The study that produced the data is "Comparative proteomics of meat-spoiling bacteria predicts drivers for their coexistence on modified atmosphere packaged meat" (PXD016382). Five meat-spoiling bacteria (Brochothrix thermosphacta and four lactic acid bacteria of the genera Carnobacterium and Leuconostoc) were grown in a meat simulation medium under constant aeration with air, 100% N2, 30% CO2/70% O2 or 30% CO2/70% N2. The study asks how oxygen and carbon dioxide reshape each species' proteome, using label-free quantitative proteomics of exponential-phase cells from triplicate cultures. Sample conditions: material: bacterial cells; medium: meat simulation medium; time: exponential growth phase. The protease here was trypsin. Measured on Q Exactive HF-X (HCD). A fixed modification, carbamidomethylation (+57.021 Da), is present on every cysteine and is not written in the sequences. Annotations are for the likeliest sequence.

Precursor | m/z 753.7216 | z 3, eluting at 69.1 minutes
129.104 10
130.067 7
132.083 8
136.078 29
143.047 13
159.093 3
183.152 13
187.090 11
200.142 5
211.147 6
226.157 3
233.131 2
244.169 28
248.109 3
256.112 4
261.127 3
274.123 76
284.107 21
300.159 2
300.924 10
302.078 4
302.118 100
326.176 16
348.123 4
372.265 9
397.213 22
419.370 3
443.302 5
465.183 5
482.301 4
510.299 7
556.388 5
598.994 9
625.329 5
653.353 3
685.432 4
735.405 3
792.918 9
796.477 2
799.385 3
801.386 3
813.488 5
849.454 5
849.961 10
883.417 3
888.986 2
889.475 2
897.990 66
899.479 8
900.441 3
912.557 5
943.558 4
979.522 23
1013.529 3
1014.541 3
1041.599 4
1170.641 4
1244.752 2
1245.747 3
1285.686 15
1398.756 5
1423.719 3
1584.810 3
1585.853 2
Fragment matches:
m/z 244.169: y2 +PK
m/z 372.265: y3 +K
m/z 443.302: y4 +A
m/z 556.388: y5 +L
m/z 685.432: y6 +E
m/z 813.488: y7 +Q
m/z 912.557: y8 +V
m/z 1041.599: y9 +E
m/z 1170.641: y10 +E
m/z 1285.686: y11 +D
m/z 1398.756: y12 +I
m/z 735.405: y13(2+) +A
m/z 1584.810: y14 +D
m/z 792.918: y14(2+)
m/z 849.454: y15(2+) +L
m/z 897.990: y16(2+) +P
m/z 598.994: y16(3+)
m/z 979.522: y17(2+) +Y
m/z 653.353: y17(3+)
m/z 302.118: b2 +DW
m/z 465.183: b3 +Y
m/z 129.104: y1-18
m/z 226.157: y2-18
m/z 796.477: y7-17
m/z 888.986: y16-18(2+)
m/z 889.475: y16-17(2+)
m/z 284.107: b2-18
m/z 274.123: a2
m/z 183.152: internal PL-28
m/z 200.142: internal AK
m/z 211.147: internal PL
m/z 233.131: internal YP-28
m/z 261.127: internal YP
m/z 300.159: internal LDA
m/z 326.176: internal PLD
m/z 397.213: internal PLDA
m/z 510.299: internal PLDAI
m/z 625.329: internal PLDAID
m/z 136.078: Y immonium
m/z 159.093: W immonium
m/z 849.961: y15(2+) 13C
Proposed sequence: DWYPLDAIDEEVQELAKPK - 0.99
Mods: none
Theoretical neutral mass: 2258.1107 Da
Error: +14.3 ppm
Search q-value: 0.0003
From protein: Probable DNA-directed RNA polymerase subunit delta (rpoE, A0A1D2LST6)
Residues: 80-98
Organism: Brochothrix thermosphacta
Precursor neutral mass: 2258.143 Da